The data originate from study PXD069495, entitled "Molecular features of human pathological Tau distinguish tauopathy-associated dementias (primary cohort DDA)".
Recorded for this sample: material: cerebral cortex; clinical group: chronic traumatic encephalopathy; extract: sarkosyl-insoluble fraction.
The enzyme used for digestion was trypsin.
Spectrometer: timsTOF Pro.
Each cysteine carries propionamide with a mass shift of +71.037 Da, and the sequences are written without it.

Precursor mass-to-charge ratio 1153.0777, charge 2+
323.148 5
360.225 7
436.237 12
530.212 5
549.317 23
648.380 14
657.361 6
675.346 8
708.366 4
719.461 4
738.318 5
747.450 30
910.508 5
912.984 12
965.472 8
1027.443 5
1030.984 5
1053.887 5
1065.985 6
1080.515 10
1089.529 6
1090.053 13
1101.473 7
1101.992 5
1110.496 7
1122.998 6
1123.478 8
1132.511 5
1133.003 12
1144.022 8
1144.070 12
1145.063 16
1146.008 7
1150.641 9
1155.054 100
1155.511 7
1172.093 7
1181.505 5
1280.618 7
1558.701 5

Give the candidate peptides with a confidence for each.
GAHGIIVVYDVTDQESFNNVK
P(correct): 99%

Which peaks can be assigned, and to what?
360.225 y(3) +NVK; 708.366 y(6) +SFN; 965.472 y(8) +QE; 1080.515 y(9) +D; 1280.618 y(11) +VT; 1558.701 y(13) +YD; 323.148 b(4); 436.237 b(5) +I; 549.317 b(6) +I; 648.380 b(7) +V; 747.450 b(8) +V; 910.508 b(9) +Y; 719.461 a(8); 1144.070 parent-H2O 2+

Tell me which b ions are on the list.
b4, b5, b6, b7, b8 and b9.

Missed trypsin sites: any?
There are none.

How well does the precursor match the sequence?
Computed m/z 1153.0766, giving +1.0 ppm error.

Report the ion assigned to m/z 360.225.
The peak at m/z 360.225 belongs to y(3), i.e. the last 3 residues (NVK), charge 1+.